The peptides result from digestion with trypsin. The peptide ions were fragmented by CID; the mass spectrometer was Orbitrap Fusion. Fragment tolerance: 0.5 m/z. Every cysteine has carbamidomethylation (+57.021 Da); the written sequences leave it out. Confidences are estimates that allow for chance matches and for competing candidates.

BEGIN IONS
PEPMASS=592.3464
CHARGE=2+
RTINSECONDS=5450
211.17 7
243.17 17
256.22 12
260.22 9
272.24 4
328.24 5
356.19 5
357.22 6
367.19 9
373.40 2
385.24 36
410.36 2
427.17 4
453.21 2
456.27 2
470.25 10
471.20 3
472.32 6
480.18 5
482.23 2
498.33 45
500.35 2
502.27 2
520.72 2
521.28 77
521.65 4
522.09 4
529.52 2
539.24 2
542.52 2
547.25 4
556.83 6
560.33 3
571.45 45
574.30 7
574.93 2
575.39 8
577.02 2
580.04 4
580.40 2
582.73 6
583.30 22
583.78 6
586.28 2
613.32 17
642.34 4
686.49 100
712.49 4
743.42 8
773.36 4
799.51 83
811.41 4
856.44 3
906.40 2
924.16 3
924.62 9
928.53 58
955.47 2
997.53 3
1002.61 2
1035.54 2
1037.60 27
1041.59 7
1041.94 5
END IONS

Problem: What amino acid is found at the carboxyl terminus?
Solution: K, lysine.

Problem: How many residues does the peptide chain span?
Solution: 11 amino acid residues.

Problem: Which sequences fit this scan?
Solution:
#1 AALELDPTLLK (0.99)

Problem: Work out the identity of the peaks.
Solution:
ion	m/z
y2-NH3	243.17
b3	256.22
y2	260.22
a4	357.22
b4-H2O	367.19
y3	373.40
b4	385.24
a5	470.25
b5	498.33
y9++	521.28
y10++	556.83
y5	571.45
precursor-H2O++	583.30
b6	613.32
y6	686.49
y7	799.51
b8	811.41
b9	924.62
y8	928.53
b10	1037.60
y9	1041.59

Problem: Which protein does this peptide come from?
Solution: J domain-containing protein (AB1Y20_014146, A0AB34ICV9), residues 219 to 229.

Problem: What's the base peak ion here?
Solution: The ion y6 gives the peak at m/z 686.49; it corresponds to the last 6 residues (DPTLLK), charge 1+.

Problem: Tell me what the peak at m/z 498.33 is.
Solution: The annotation at m/z 498.33 is b5, which stands for the first 5 residues (AALEL), charge 1+.

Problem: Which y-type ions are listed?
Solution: y2, y3, y5, y6, y7, y8, y9 and y10.